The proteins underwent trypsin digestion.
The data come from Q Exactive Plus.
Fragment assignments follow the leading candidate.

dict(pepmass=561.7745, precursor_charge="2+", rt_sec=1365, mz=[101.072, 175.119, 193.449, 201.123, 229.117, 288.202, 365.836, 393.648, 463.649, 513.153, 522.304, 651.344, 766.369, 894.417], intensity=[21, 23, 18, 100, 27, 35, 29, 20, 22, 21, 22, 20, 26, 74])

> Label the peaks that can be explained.
- imm. Q, 101.072
- y1, 175.119
- a2, 201.123
- b2, 229.117
- y2, 288.202
- y4, 522.304
- y5, 651.344
- y6, 766.369
- y7, 894.417

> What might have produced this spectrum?
VEQDEYALR
Estimated probability: 0.99

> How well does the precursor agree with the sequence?
That is an error of -0.8 ppm, since the calculated m/z is 561.7749.

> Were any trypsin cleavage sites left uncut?
Missed sites: 0.